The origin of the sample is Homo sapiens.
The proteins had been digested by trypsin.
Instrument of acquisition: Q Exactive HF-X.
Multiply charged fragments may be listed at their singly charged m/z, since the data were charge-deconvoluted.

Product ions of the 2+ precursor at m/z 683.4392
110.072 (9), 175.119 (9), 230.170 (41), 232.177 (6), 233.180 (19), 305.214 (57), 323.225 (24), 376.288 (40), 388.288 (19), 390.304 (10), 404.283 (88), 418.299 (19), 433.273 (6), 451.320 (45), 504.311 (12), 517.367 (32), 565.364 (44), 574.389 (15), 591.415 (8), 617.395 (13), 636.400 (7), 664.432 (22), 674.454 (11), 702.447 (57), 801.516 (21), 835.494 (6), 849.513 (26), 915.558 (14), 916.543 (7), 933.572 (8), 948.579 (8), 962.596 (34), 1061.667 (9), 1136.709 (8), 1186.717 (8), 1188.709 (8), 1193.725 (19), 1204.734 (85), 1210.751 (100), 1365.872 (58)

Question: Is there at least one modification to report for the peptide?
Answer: Yes, list a TMTpro tag on the N-terminus and a TMTpro tag on K7.

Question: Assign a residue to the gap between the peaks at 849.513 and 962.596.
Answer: Observed 113.083, residue mass 113.084, matched to leucine or isoleucine (L/I).

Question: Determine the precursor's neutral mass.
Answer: 1364.864 Da, where the mass equals 2 times (m/z − 1.00728).

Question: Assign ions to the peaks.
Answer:
305.214 whole tag
376.288 a1
404.283 b1
451.320 y1
517.367 b2
565.364 y2
574.389 b3
664.432 y3
674.454 a4
702.447 b4
801.516 b5
849.513 y5
915.558 b6
962.596 y6
1365.872 precursor

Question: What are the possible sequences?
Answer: (tmtpro)-VLGQVNK(tmtpro)
Confidence in the match: confident, 99%
Next best: none

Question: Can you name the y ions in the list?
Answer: y1, y2, y3, y5 and y6.

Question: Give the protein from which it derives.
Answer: Complement C5 (C5, P01031), residues 1085 to 1091.

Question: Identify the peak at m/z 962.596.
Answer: The signal at m/z 962.596 is annotated y6: the last 6 residues (LGQVNK), charge 1+.